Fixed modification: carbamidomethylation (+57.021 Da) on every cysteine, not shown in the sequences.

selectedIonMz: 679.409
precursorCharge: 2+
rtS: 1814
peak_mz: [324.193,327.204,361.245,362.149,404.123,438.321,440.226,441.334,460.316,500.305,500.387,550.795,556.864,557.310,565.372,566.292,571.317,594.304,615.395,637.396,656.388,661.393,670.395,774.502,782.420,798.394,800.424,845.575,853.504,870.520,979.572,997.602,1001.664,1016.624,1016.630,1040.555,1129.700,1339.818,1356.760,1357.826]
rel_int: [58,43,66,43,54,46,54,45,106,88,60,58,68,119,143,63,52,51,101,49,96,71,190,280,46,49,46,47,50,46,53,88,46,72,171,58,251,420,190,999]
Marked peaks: 774.50 y7; 1129.70 y11; 670.40 precursor-18^2; 460.32 y4; 500.31 y10-17^2; 1016.62 y10; 361.25 y3; 566.29 b6-18; 324.19 b3-18; 979.57 b10-18; 782.42 b8-17
Top candidate: EVLGNASKVVLTK
Chance of being right: 90%
Competing matches: none found
Formula: C60H108N16O19
Monoisotopic mass: 1356.7977 Da
Cleavages seen: 5 of 12

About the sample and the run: Organism(s): Arabidopsis thaliana. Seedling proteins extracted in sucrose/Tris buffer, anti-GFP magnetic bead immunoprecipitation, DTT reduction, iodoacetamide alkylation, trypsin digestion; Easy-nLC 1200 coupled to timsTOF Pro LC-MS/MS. Experimental condition: material: seedlings; time: 10 days; extract: anti-GFP immunoprecipitation. Cleavage enzyme: trypsin. The fragmentation method was CID, and the measurements were made on timsTOF Pro.